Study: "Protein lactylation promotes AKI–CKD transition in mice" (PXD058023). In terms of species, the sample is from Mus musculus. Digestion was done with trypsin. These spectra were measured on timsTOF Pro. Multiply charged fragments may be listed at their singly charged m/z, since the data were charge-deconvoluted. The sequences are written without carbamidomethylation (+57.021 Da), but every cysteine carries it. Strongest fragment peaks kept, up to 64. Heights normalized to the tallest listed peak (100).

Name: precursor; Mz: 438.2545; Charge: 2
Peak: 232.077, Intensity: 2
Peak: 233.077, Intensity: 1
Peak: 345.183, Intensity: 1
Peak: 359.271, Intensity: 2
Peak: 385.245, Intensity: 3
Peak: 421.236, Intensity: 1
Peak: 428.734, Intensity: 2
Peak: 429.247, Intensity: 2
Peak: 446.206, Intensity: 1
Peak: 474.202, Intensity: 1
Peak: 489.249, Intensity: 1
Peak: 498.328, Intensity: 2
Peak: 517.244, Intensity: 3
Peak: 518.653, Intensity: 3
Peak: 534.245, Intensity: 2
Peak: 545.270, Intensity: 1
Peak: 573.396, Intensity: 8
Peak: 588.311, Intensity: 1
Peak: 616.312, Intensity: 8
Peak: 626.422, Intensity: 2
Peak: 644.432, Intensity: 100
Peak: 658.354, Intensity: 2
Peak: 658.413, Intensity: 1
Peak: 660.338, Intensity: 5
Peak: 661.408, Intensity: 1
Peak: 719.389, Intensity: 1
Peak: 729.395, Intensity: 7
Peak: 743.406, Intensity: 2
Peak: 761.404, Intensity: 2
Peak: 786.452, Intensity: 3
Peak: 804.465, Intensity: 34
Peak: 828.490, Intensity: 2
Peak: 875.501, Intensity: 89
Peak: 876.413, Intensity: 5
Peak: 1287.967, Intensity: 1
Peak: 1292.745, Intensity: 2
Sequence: ACAK(+86.04)VIK [high, 90%]
PTMs: hydroxyisobutyrylation on K4
Chemical formula: C38H70N10O11S
Monoisotopic mass: 874.4946 Da
Share of listed intensity explained: 86%
Backbone bonds with an ion: 6 of 6
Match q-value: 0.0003
Species: Mus musculus
Ion assignments:
573.396	y4
644.432	y5
804.465	y6
232.077	b2
517.244	b4
616.312	b5
729.395	b6
489.249	a4
429.247	p-H2O 2+
875.501	p
385.245	int(AK(+86.04)V)
446.206	int(CAK(+86.04))
498.328	int(AK(+86.04)VI)